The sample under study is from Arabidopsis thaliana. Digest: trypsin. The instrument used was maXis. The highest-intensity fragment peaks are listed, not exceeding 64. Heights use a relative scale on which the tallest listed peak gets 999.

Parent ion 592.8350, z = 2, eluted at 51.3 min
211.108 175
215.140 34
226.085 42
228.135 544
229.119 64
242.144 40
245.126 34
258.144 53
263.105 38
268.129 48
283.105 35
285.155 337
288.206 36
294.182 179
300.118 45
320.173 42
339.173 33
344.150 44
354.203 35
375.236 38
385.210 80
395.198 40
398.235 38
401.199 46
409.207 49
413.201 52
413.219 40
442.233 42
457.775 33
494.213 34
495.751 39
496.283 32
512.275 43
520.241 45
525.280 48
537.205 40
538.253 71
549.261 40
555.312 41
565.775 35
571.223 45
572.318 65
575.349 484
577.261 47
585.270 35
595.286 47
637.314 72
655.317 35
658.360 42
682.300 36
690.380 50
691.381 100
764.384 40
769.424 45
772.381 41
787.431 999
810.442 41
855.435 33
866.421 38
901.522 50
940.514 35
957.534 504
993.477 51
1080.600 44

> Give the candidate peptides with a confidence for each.
NIGLPDSLLSR
Posterior probability: 0.99

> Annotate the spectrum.
211.108 [b2-NH3], 228.135 [b2], 245.126 [y2-NH3], 268.129 [b3-NH3], 285.155 [b3], 300.118 [PDS internal], 375.236 [y3], 385.210 [y7-H2O^2], 398.235 [b4], 413.201 [LPDS internal], 575.349 [y5], 690.380 [y6], 769.424 [y7-H2O], 787.431 [y7], 810.442 [b8], 940.514 [y9-NH3], 957.534 [y9]

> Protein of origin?
DNA replication licensing factor MCM3 (MCM3, Q9FL33), residues 458 to 468 (shared; other genes: 2).

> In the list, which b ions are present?
b2, b3, b4 and b8.

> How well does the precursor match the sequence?
Computed m/z 592.8353, giving -0.5 ppm error.